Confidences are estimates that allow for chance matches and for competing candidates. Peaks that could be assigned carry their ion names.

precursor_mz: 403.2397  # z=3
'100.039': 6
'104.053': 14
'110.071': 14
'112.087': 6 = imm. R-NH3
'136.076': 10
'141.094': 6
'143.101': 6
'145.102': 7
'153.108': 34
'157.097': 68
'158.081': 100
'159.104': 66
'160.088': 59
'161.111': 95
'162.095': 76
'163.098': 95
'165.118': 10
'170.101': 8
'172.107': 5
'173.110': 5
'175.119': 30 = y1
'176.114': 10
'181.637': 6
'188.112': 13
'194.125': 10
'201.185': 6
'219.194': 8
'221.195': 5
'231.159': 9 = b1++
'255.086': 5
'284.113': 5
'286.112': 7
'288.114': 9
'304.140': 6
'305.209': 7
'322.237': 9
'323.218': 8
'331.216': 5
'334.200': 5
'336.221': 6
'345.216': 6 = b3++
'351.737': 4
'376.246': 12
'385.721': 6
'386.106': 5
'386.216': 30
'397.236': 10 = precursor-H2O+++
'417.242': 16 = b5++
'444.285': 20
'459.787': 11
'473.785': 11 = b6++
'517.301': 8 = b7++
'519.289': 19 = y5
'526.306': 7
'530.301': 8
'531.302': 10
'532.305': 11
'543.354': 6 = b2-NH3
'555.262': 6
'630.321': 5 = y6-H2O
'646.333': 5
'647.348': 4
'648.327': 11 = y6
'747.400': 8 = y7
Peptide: (itraq8)-RVEGSLSR
Certainty: 90%
Monoisotopic mass: 1206.6987 Da
Precursor error: -1.2 ppm
Matched intensity: 13%
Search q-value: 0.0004
From protein: Conserved oligomeric Golgi complex subunit 5 helical domain-containing protein (PTTT1_LOCUS2179, A0A8J9RZ74)
Position in protein: 166-173
Neutral mass: 1206.697 Da
Order taken from the database: G4-S5

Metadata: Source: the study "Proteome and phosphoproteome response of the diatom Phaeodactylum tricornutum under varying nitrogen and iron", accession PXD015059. The specimen is from Phaeodactylum tricornutum. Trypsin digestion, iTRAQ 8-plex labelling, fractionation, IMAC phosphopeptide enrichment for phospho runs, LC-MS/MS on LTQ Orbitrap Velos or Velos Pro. Proteins were proteolysed with trypsin. The instrument was LTQ Orbitrap Velos.